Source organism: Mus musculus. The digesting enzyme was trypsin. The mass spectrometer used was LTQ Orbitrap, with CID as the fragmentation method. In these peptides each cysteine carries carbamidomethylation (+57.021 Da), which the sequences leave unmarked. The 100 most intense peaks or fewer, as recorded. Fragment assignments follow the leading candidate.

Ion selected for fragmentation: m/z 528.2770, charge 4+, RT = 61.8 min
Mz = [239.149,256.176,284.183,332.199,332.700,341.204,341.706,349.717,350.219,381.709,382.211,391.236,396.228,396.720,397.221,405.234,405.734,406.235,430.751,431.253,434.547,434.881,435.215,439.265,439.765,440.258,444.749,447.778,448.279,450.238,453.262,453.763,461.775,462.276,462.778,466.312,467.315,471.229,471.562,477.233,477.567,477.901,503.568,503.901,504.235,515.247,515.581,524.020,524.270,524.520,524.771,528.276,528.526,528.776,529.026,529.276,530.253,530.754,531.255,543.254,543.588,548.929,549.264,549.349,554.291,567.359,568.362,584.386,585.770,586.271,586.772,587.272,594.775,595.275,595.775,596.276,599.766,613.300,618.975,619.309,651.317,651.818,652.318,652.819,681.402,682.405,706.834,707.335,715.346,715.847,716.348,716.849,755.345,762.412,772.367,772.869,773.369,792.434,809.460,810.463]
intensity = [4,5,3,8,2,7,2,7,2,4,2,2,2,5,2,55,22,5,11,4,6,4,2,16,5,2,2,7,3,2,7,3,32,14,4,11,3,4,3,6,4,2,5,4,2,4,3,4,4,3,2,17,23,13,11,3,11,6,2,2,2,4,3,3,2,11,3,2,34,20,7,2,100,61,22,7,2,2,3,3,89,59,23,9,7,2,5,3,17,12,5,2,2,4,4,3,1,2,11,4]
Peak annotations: 762.412: y6; 381.709: y6^2+; 450.238: y7^2+ +H; 530.253: y8^2+ +C; 594.775: y9^2+ +E; 651.317: y10^2+ +I; 434.547: y10^3+; 715.346: y11^2+ +Q; 477.233: y11^3+; 772.367: y12^2+ +N; 515.247: y12^3+; 548.929: y13^3+ +T; 618.975: y15^3+ +PI; 256.176: b2 +VR; 466.312: b4 +PI; 567.359: b5 +T; 284.183: b5^2+; 681.402: b6 +N; 341.204: b6^2+; 809.460: b7 +Q; 405.234: b7^2+; 461.775: b8^2+ +I; 585.770: y9-H2O^2+; 706.834: y11-NH3^2+; 239.149: b2-NH3; 549.349: b5-H2O; 332.199: b6-H2O^2+; 792.434: b7-NH3; 396.228: b7-H2O^2+; 396.720: b7-NH3^2+; 453.262: b8-NH3^2+; 524.020: p-NH3^4+; 528.276: p^4+; 554.291: internal PITNQ; 332.700: b6-H2O^2+ isotope; 341.706: b6^2+ isotope; 382.211: y6^2+ isotope; 397.221: b7-NH3^2+ isotope; 405.734: b7^2+ isotope; 406.235: b7^2+ 2nd isotope; 434.881: y10^3+ isotope; 435.215: y10^3+ 2nd isotope; 453.763: b8-NH3^2+ isotope; 462.276: b8^2+ isotope; 462.778: b8^2+ 2nd isotope; 467.315: b4 isotope; 477.567: y11^3+ isotope; 477.901: y11^3+ 2nd isotope; 515.581: y12^3+ isotope; 524.270: p-NH3^4+ isotope; 524.520: p-NH3^4+ 2nd isotope; 524.771: p-NH3^4+ 3rd isotope; 528.526: p^4+ isotope; 528.776: p^4+ 2nd isotope; 529.026: p^4+ 3rd isotope; 530.754: y8^2+ isotope; 531.255: y8^2+ 2nd isotope; 549.264: y13^3+ isotope; 568.362: b5 isotope; 586.271: y9-H2O^2+ isotope; 586.772: y9-H2O^2+ 2nd isotope; 587.272: y9-H2O^2+ 3rd isotope; 595.275: y9^2+ isotope; 595.775: y9^2+ 2nd isotope; 596.276: y9^2+ 3rd isotope; 619.309: y15^3+ isotope; 651.818: y10^2+ isotope; 652.318: y10^2+ 2nd isotope; 652.819: y10^2+ 3rd isotope; 682.405: b6 isotope; 707.335: y11-NH3^2+ isotope; 715.847: y11^2+ isotope; 716.348: y11^2+ 2nd isotope; 716.849: y11^2+ 3rd isotope; 772.869: y12^2+ isotope; 773.369: y12^2+ 2nd isotope; 810.463: b7 isotope
Proposed sequence: VRPITNQIECHPYLNQK
Posterior probability: 99%
Mods: only the fixed ones | Chemical formula: C92H148N28O27S | Share of listed intensity explained: 91% | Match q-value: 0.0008